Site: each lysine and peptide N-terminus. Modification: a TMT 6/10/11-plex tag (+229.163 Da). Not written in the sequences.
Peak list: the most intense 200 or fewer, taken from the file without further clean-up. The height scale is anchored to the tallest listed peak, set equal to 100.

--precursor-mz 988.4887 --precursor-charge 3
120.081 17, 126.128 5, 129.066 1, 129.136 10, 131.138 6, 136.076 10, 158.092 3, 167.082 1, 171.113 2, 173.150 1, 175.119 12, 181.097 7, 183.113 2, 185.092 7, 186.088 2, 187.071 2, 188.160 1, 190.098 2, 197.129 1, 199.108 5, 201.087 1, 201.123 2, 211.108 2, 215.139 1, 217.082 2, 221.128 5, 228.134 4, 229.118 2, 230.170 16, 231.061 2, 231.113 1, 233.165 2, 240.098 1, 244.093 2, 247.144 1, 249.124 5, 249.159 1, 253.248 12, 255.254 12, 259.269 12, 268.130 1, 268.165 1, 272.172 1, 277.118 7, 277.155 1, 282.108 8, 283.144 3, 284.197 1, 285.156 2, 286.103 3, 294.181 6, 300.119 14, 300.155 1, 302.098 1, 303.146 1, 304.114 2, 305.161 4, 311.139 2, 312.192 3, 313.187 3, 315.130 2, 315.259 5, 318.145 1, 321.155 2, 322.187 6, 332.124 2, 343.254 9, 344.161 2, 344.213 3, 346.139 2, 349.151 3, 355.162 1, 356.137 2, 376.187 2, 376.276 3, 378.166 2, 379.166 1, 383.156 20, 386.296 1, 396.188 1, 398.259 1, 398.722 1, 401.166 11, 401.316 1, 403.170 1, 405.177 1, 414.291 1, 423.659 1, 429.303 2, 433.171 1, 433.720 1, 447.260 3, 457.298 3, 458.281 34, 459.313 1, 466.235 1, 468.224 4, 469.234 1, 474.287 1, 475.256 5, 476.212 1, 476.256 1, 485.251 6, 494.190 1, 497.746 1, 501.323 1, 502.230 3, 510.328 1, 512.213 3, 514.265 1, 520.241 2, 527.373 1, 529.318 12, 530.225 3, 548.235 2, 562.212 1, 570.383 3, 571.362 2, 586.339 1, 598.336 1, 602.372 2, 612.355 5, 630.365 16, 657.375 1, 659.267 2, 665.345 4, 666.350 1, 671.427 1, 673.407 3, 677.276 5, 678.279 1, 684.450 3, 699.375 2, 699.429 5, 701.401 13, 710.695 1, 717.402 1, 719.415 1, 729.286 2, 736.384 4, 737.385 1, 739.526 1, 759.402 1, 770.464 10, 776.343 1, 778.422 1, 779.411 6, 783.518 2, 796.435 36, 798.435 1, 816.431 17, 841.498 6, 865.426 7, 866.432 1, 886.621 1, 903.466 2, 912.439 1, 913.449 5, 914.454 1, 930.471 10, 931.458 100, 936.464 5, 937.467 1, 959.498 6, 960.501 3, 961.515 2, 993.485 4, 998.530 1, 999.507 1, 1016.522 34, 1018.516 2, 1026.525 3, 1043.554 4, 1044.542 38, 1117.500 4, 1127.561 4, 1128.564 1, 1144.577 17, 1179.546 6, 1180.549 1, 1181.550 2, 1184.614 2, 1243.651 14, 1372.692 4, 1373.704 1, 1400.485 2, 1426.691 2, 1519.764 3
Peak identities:
120.081 → F immonium
126.128 → reporter ion
129.136 → reporter ion
131.138 → reporter ion
136.076 → Y immonium
158.092 → y1-NH3
167.082 → internal PS-H2O
171.113 → internal PT-CO
175.119 → y1
181.097 → internal PT-H2O
185.092 → internal PS
186.088 → internal QG
187.071 → internal DA
197.129 → internal TL-H2O
199.108 → internal PT
201.123 → internal DI-CO
215.139 → internal TL
217.082 → internal DT
221.128 → internal TF-CO
228.134 → internal VQ
229.118 → internal DI
230.170 → tag ion
231.061 → internal N[+0.9840]D
231.113 → internal TF-H2O
249.124 → internal TF
249.159 → internal LY-CO
277.118 → internal FE
277.155 → internal LY
282.108 → internal PSD-H2O
283.144 → internal YF-CO
285.156 → internal VQG
286.103 → internal SDT-H2O
294.181 → internal PTL-H2O
300.119 → internal PSD
302.098 → internal AN[+0.9840]D
304.114 → internal SDT
305.161 → y2-NH3
311.139 → internal YF
312.192 → internal PTL
315.259 → a1
318.145 → internal GYP
322.187 → y2
343.254 → b1
349.151 → internal QGY
376.187 → internal FEV
378.166 → internal TFE
379.166 → internal TFE iso1
398.722 → y6 2+
401.166 → internal PSDT
458.281 → b2
468.224 → y3-NH3
475.256 → internal YPTL
476.256 → internal YPTL iso1
485.251 → y3
501.323 → a3
529.318 → b3
548.235 → internal PSDTF
598.336 → y4
602.372 → a4
612.355 → b4-H2O
630.365 → b4
673.407 → a5
677.276 → internal PSDTFE
678.279 → internal PSDTFE iso1
701.401 → b5
778.422 → y6-H2O
779.411 → y6-NH3
796.435 → y6
816.431 → b6
903.466 → a7
913.449 → b7-H2O
914.454 → b7-H2O iso1
931.458 → b7
959.498 → y7
960.501 → y7 iso1
1016.522 → y8
1026.525 → b8-H2O
1044.542 → b8
1127.561 → y9-NH3
1128.564 → y9-NH3 iso1
1144.577 → y9
1243.651 → y10
1372.692 → y11
1373.704 → y11 iso1
1426.691 → b12-H2O
1519.764 → y12
Interpretation: LDATAN[+0.9840]DIPSDTFEVQGYPTLYFR
Conf.: 0.99
Chemical formula: C132[13C]4H200N29[15N]O44 | Monoisotopic mass: 2962.4439 Da | Mass error: +0.1 ppm | Intensity explained: 71% | Bonds covered: 19 of 23 | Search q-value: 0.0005 | Neutral mass: 2962.444 Da | Order not fixed by the main ion series: P9-T12, P19-T20

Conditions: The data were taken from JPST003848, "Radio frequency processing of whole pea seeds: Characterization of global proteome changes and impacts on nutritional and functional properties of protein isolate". The sample was obtained from Lathyrus oleraceus subsp. oleraceus. Sample conditions: material: seed protein isolate. The protein sample was treated with trypsin for digestion. Spectrometer: Q Exactive.